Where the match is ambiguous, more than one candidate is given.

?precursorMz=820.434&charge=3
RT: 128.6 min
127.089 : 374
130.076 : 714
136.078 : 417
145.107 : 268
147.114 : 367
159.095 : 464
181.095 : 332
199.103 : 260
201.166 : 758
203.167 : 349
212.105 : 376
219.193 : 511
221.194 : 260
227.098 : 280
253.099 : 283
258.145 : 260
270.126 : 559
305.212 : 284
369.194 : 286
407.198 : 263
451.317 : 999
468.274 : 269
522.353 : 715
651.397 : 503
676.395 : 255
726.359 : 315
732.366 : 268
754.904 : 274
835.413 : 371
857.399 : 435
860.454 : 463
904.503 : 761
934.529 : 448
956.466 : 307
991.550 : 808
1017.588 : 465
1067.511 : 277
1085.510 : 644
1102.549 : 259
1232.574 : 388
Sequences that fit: {"(itraq8)-NSVALDIIDFGEEDEGK(itraq8)": "75%", "(itraq8)-NSVALDIINFGEEDEGK(itraq8) as its M+1 isotope": "15%"}
Different peptides fit this precursor.
Measured neutral mass: 2458.280 Da
Annotation for the leading candidate: {"intact tag": 305.212, "y1": 451.317, "b4": 676.395, "b6": 904.503, "b7": 1017.588, "y7": 1067.511}

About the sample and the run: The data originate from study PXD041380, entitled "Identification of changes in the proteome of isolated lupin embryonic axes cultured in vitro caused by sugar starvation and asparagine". The study covers Lupinus albus and Lupinus mutabilis. The protease here was trypsin. Instrument: Q Exactive.